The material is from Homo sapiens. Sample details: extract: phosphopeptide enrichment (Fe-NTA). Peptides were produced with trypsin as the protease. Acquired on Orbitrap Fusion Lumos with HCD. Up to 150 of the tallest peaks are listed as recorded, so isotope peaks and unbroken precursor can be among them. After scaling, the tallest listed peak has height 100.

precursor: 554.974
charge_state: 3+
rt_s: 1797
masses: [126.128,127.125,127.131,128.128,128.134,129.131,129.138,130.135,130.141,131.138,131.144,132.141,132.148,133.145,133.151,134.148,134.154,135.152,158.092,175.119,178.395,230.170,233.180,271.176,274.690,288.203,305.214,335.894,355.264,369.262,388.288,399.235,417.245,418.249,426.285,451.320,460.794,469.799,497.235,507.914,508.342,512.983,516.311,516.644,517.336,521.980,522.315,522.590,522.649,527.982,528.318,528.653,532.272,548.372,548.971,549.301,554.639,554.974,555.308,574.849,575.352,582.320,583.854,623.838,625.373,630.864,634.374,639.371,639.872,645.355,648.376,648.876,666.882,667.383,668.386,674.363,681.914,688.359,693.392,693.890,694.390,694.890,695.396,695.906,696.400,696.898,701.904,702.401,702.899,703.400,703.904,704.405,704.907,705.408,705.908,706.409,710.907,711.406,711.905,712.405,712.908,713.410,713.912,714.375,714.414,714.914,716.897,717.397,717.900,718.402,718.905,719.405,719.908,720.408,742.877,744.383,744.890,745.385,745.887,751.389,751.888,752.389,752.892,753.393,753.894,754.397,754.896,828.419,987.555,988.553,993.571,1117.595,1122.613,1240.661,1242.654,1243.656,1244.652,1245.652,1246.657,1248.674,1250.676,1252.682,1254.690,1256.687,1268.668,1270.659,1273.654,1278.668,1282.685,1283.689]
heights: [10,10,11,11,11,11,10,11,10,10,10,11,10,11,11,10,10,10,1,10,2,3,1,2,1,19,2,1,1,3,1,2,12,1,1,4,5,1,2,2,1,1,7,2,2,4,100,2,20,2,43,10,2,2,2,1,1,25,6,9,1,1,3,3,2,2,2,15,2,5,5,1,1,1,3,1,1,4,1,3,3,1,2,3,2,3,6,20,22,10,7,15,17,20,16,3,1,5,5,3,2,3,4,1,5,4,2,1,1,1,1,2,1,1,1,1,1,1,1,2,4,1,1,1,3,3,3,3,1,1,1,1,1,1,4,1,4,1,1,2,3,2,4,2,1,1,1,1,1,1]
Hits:
1) [TMTpro]-K[TMTpro]NS[Phospho]LDELR, 0.99
PTMs: a TMTpro tag on the N-terminus, a TMTpro tag on K1 and phosphorylation on S3
Monoisotopic mass: 1661.8999 Da
Intensity explained: 55%
Bond coverage: 7 of 7
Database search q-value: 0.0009
From protein: CD2-associated protein (CD2AP, Q9Y5K6)
Neutral mass: 1661.900 Da
Residues whose order the peaks leave open: none
Ion assignments: 522.315 prec-H3PO4^3+, 554.974 prec^3+, 522.649 prec-H3PO4^3+ iso1, 288.203 y2, 639.371 b6-H3PO4^2+, 417.245 y3, 128.134 reporter, 130.135 reporter, 128.128 reporter, 133.151 reporter, 133.145 reporter, 129.131 reporter, 132.141 reporter, 127.131 reporter, 132.148 reporter, 134.154 reporter, 129.138 reporter, 135.152 reporter, 126.128 reporter, 131.138 reporter, 130.141 reporter, 127.125 reporter, 134.148 reporter, 131.144 reporter, 175.119 y1, 574.849 b5-H3PO4^2+, 555.308 prec^3+ iso1, 645.355 y5, 460.794 b3-H3PO4^2+, 688.359 b6^2+, 623.838 b5^2+, 369.262 b1^2+, 828.419 y7-H3PO4, 695.906 b7-H3PO4^2+, 399.235 y3-H2O, 548.971 prec-H2O^3+, 639.872 b6-H3PO4^2+ iso1, 305.214 cleaved tag, 532.272 y4, 517.336 b4-H3PO4^2+, 271.176 y2-NH3, 158.092 y1-NH3, 549.301 prec-H2O^3+ iso1, 426.285 b2^2+, 1246.657 b5, 575.352 b5-H3PO4^2+ iso1, 714.375 y6-H3PO4, 418.249 y3 iso1